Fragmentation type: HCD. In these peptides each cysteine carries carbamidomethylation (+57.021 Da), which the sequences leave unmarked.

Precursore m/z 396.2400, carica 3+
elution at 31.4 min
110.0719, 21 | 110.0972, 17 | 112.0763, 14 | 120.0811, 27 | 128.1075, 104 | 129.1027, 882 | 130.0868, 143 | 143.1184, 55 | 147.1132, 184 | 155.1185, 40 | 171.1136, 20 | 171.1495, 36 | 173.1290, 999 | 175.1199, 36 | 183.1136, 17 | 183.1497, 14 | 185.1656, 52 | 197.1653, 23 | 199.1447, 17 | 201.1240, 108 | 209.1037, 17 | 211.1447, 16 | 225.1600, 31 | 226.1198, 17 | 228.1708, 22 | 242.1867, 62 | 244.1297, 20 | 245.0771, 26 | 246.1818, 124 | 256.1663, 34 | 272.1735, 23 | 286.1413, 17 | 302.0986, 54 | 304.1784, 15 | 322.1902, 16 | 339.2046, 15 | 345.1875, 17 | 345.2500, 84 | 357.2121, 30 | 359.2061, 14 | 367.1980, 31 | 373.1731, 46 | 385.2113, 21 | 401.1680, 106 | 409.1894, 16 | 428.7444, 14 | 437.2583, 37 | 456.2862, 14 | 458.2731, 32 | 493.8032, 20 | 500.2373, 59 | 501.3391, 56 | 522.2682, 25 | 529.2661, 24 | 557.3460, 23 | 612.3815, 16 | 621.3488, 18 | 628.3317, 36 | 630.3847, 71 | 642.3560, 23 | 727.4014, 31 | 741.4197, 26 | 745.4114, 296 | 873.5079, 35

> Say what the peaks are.
147.1132 (y1), 246.1818 (y2), 345.2500 (y3), 173.1290 (y3++), 501.3391 (y5), 630.3847 (y6), 745.4114 (y7), 873.5079 (y8), 437.2583 (y8++), 493.8032 (y9++), 201.1240 (b2), 129.1027 (y1-H2O), 130.0868 (y1-NH3), 228.1708 (y2-H2O), 727.4014 (y7-H2O), 428.7444 (y8-NH3++), 183.1136 (b2-H2O), 171.1495 (int VV-CO), 199.1447 (int VV), 242.1867 (int LK), 244.1297 (int KD), 245.0771 (int DE), 256.1663 (int GVV), 286.1413 (int EGV), 302.0986 (int DEG), 357.2121 (int LKD), 373.1731 (int KDE), 385.2113 (int EGVV), 401.1680 (int DEGV), 456.2862 (int VLKD)

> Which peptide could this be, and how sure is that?
TVLKDEGVVVK
Reliability: secure

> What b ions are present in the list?
b2.

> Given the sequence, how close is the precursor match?
Since the calculated m/z is 396.2396, the error works out to +1.1 ppm.